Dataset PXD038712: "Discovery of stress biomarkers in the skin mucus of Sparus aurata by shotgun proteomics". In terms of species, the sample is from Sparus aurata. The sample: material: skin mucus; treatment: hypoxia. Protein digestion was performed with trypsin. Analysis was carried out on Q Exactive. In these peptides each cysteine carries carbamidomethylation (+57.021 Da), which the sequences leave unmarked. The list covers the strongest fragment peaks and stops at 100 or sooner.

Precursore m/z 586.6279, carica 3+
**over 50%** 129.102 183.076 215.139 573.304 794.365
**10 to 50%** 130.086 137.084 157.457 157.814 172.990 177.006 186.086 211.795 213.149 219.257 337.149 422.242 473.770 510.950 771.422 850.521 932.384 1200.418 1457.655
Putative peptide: (pyro)-QAGPASVELKDDAAFQK (0.90)
Precursor error: -0.7 ppm
Explained intensity: 26%
Backbone bonds with an ion: 4 of 16
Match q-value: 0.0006
Order taken from the database: Q1-A2, G3-P4, A5-K10, D11-A14, F15-K17
Peak labels: 129.102 = y1-H2O, 130.086 = y1-NH3, 183.076 = b2, 337.149 = b4, 422.242 = y3, 794.365 = y7